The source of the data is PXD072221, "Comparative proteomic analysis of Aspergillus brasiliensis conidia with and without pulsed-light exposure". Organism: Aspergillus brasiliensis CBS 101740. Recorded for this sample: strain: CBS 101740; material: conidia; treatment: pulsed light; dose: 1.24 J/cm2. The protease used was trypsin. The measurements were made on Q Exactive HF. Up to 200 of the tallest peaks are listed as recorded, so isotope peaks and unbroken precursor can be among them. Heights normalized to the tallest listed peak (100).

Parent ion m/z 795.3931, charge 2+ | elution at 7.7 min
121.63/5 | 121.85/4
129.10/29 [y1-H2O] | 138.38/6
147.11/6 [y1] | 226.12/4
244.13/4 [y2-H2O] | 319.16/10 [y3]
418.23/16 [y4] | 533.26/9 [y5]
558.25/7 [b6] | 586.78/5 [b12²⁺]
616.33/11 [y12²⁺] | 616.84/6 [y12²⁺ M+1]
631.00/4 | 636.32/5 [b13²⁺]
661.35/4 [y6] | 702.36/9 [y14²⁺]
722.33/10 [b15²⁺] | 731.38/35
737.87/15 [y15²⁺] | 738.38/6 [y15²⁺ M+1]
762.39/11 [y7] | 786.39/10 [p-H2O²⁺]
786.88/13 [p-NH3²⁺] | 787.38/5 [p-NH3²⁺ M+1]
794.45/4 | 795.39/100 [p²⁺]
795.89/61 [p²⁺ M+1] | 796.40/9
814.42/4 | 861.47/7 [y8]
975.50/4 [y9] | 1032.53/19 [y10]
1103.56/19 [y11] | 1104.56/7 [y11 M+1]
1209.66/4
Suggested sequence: DAGDKAGNVTKDVGDK, near certain
Modified residues: none | Mass error: +1.5 ppm | Intensity explained: 84% | Backbone bonds with an ion: 13 of 15 | Residues the ladder does not order: G3-D4, G14-D15